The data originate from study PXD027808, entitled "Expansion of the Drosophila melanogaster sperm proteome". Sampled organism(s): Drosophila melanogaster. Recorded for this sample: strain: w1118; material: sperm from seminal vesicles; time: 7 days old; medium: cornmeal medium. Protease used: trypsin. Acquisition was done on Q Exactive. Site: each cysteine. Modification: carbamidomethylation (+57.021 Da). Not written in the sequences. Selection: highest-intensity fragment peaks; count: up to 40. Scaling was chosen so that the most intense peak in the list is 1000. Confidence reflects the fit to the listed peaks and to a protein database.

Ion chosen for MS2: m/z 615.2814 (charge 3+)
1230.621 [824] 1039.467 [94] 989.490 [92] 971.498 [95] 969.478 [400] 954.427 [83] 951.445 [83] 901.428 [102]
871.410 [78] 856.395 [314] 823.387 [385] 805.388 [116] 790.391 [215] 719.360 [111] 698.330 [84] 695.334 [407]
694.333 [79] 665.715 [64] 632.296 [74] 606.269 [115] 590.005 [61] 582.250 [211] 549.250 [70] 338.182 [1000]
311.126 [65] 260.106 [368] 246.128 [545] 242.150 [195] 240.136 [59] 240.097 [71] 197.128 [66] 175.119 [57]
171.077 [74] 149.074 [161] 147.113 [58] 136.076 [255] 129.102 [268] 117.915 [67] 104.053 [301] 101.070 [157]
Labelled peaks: 175.119: y_1 +R; 338.182: y_2 +Y; 582.250: y_4 +ED; 695.334: y_5 +L; 823.387: y_6 +Q; 951.445: y_7 +Q; 549.250: b_4; 805.388: y_6-H2O; 246.128: a_2; 101.070: imm Q; 104.053: imm M; 136.076: imm Y
Proposed peptide: CIM[Oxidation]KEQSQQLEDYR (0.99)
Formula: C75H122N22O28S2 | Theoretical neutral mass: 1842.8240 Da | Precursor mass error: -0.9 ppm | Intensity explained: 45% | Backbone bonds with an ion: 7 of 13 | Stretches of unproven order: C1-K4, E5-S7, E11-D12
Probable co-eluting peptide: AAVAQAISEDAGK [z=2] - 147.113: y_1; 242.150: b_3; 606.269: y_6; 719.360: y_7; 790.391: y_8; 989.490: y_10